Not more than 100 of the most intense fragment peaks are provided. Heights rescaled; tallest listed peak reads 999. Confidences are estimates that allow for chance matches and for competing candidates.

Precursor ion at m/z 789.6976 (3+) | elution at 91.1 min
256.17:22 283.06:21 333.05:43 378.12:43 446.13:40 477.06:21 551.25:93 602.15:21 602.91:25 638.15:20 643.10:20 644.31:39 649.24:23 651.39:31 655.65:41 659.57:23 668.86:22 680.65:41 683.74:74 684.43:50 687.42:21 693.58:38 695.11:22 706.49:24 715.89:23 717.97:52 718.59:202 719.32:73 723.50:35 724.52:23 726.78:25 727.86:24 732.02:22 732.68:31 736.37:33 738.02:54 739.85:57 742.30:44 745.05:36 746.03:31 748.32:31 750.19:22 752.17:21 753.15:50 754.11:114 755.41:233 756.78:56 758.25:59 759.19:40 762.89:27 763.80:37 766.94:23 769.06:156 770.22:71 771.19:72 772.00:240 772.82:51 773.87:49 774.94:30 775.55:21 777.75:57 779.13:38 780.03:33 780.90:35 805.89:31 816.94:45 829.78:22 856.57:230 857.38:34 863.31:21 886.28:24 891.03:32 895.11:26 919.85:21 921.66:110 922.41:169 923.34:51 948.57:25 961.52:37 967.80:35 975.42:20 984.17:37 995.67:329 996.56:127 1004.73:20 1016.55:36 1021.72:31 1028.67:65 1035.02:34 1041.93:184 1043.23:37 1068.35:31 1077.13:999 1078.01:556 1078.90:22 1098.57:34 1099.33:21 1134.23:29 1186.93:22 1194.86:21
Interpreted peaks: y16^2 at 856.57; y17^2 +M at 922.41; y18^2 +F at 995.67; y19^2 +Y at 1077.13; y19^3 at 718.59; b3 +TIY at 378.12; b7 at 886.28
Putative peptide: TIYFMDDDGPDNHIADIISSK (fairly high)
Molecular formula: C103H155N25O37S
Calculated monoisotopic mass: 2366.0736 Da
Error: -1.1 ppm
Bonds covered: 5 of 20
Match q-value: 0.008
Protein match: Uncharacterized protein (A0A220K8I3)
Position in protein: 43-63
Measured neutral mass: 2366.071 Da
Residues whose order the peaks leave open: T1-I2, D8-K21

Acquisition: The sample was obtained from Pieris rapae rapae. The peptides result from digestion with trypsin. The mass spectrometer used was Orbitrap Fusion Lumos, with CID as the fragmentation method. Fragment m/z values are accurate only to about 0.5.